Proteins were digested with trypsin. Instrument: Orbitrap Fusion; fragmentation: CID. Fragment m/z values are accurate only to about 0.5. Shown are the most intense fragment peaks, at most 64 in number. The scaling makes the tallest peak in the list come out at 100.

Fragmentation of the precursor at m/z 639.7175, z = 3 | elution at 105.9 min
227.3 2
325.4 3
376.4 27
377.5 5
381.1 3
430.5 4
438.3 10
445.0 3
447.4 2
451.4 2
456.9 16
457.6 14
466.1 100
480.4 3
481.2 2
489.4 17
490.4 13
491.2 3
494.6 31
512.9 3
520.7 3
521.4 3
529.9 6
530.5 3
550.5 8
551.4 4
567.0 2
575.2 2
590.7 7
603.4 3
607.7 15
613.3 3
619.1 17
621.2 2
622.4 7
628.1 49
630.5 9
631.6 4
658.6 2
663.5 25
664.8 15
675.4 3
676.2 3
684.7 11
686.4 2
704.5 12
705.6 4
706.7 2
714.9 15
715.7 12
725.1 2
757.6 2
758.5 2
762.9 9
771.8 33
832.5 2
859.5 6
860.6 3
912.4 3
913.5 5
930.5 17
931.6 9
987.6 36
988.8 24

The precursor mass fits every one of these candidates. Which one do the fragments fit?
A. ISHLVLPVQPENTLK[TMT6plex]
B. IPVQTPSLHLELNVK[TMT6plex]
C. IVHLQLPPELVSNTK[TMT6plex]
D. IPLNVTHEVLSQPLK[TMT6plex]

A fits best. Tally of matched b and y ions: 21 for A, 4 for B, 5 for C and 6 for D.

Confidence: almost certain
Annotated peaks:
y1	376.4
y1 iso1	377.5
b7²⁺	381.1
b8²⁺	430.5
b4	451.4
y6²⁺	466.1
y2	489.4
b9²⁺	494.6
y7²⁺	529.9
b5	550.5
b5 iso1	551.4
b11²⁺	607.7
y9-H2O²⁺	619.1
y9²⁺	628.1
b6	663.5
b12²⁺	664.8
y10²⁺	684.7
y4	704.5
y4 iso1	705.6
b13²⁺	714.9
b14²⁺	771.8
y6	930.5
y6 iso1	931.6
b9	987.6